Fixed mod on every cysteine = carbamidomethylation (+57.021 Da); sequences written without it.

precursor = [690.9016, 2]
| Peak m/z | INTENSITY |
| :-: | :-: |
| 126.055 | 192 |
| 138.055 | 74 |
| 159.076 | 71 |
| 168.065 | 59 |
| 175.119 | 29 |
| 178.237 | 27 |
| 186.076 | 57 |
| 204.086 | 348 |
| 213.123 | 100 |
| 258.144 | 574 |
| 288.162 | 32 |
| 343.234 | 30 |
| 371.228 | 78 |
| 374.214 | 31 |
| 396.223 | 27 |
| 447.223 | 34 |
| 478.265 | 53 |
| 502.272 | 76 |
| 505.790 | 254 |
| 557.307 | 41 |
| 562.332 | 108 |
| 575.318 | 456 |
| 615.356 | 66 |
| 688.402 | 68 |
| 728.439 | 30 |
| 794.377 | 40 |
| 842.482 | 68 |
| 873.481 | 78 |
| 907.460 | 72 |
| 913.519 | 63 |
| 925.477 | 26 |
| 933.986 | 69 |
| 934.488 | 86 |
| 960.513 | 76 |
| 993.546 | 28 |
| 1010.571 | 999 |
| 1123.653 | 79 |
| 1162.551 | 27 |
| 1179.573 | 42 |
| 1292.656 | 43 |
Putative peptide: SAVLPANLIQAQR
Match confidence: 99%
Also possible: none found
Chemical formula: C60H105N19O18
Calculated mass: 1379.7885 Da
Bonds covered: 10 of 12
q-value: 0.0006
Order not fixed by the main ion series: S1-A2, A11-Q12
Fragment assignments: y1 at 175.119 | y3 at 374.214 | y4 at 502.272 | y5 at 615.356 | y6 at 728.439 | y7 at 842.482 | y8 at 913.519 | y9 at 1010.571 | y9++ at 505.790 | y10 at 1123.653 | y10++ at 562.332 | b2 at 159.076 | b3 at 258.144 | b4 at 371.228 | y9-NH3 at 993.546 | a4 at 343.234 | LPAN internal at 396.223

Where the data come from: Proteins were proteolysed with trypsin. Spectra were recorded on Orbitrap Fusion Lumos using HCD fragmentation.